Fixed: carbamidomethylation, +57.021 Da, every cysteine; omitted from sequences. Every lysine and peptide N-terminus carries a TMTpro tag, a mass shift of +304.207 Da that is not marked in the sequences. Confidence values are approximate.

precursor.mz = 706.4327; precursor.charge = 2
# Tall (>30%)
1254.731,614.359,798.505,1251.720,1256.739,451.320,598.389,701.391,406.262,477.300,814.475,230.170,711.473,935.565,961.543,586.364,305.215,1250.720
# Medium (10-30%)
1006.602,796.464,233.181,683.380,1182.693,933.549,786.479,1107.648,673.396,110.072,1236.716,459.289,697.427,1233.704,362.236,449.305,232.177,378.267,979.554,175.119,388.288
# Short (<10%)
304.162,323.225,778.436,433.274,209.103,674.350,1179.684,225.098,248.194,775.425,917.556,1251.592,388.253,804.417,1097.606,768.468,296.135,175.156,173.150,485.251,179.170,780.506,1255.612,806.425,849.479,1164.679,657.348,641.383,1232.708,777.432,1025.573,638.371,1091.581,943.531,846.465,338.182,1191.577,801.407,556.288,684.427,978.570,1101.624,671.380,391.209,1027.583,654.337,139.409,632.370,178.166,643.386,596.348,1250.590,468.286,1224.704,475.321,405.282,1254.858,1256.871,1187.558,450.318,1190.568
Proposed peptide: TAHSLFK
Reliability: confident
Theoretical neutral mass: 1410.8480 Da
Bonds covered: 6 of 6
Protein match: Exportin-2 (CSE1L, P55060)
Location: 152-158
Ion assignments: 110.072 [Imm-H], 209.103 [internal-AH], 225.098 [internal-HS], 296.135 [internal-AHS], 305.215 [tag ion], 338.182 [internal-HSL], 378.267 [a1+], 406.262 [b1+], 449.305 [a2+], 451.320 [y1+], 459.289 [b2-H2O+], 468.286 [y5++], 477.300 [b2+], 485.251 [internal-HSLF], 586.364 [a3+], 596.348 [b3-H2O+], 598.389 [y2+], 614.359 [b3+], 673.396 [a4+], 683.380 [b4-H2O+], 697.427 [p-H2O++], 701.391 [b4+], 711.473 [y3+], 786.479 [a5+], 796.464 [b5-H2O+], 798.505 [y4+], 814.475 [b5+], 917.556 [y5-H2O+], 933.549 [a6+], 935.565 [y5+], 943.531 [b6-H2O+], 961.543 [b6+], 1006.602 [y6+]

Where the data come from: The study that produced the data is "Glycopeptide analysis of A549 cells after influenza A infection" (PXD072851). Sample conditions: organism: Homo sapiens; influenza A virus; strain: A549; material: cells; fraction: F14. Proteins were digested with trypsin. Fragmentation used: HCD.